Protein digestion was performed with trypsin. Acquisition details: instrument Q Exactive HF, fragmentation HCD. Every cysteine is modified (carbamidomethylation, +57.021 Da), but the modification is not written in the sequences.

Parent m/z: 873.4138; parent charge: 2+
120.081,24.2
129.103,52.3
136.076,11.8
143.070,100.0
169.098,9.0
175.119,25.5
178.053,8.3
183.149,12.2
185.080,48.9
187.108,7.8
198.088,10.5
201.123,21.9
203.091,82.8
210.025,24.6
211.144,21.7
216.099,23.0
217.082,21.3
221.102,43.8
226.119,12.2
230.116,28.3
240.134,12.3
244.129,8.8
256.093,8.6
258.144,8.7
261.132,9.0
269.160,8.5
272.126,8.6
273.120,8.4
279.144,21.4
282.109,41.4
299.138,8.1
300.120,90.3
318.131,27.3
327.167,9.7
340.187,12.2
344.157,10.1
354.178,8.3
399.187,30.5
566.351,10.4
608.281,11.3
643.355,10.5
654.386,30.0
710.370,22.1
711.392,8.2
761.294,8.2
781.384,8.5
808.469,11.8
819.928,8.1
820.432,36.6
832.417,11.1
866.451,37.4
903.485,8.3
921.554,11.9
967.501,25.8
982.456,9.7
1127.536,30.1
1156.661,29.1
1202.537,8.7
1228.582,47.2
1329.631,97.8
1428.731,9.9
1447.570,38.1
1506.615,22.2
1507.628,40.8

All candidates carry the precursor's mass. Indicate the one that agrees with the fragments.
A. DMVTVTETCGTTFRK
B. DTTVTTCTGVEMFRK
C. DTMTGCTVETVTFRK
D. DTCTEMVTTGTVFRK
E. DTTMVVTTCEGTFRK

Option: B; peptide: DTTVTTCTGVEMFRK. Matched b and y ions by option: 0 for A, 8 for B, 1 for C, 2 for D and 2 for E.

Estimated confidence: very high, 99%
Ion assignments: y11 = 1329.631; b3-H2O = 300.120; y1-H2O = 129.103; y10 = 1228.582; y7 = 866.451; b4-H2O = 399.187; y9 = 1127.536; b3 = 318.131; y8 = 967.501; immonium F = 120.081; y5 = 710.370; b2 = 217.082; int. TGV-H2O = 240.134; int. TGV = 258.144